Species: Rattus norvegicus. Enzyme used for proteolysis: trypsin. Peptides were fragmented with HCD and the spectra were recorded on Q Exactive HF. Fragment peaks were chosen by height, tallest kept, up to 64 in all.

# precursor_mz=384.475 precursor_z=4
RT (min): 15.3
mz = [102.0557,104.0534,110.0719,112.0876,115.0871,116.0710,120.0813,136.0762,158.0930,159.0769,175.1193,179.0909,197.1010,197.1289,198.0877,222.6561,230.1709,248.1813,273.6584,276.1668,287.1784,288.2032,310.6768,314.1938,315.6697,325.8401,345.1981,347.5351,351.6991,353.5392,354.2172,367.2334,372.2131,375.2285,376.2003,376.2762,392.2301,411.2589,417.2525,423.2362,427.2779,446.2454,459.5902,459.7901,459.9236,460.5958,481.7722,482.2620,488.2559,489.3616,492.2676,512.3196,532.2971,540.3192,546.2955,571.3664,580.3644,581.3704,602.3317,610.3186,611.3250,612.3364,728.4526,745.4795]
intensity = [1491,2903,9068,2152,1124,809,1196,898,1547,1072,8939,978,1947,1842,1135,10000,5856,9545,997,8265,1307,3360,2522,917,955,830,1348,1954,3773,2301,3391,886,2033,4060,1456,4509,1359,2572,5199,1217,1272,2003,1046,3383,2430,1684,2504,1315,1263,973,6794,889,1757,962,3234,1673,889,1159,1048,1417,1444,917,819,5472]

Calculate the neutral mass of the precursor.
Result 1533.871 Da; calc: (m/z − 1.00728) × 4.

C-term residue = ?
Arginine, i.e. R.

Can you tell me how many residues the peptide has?
Residues: 8.

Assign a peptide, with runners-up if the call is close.
1. (+229.16)-MK(+229.16)DEELRR: very likely, 95%

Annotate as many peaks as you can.
immonium E (102.06), immonium M (104.05), immonium R-NH3 (112.09), y1-NH3 (158.09), y1 (175.12), y3 2+ (222.66), whole tag (230.17), y4 2+ (287.18), y2-NH3 (314.19), y5 2+ (351.70), y7 3+ (392.23), b3 2+ (417.25), y3-NH3 (427.28), b4 2+ (481.77), b5 2+ (546.30), int. K(+229.16)DE (602.33)

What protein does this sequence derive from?
Septin-5 (Septin5, Q9JJM9), residues 347 to 354; it is shared, with other genes numbering 1.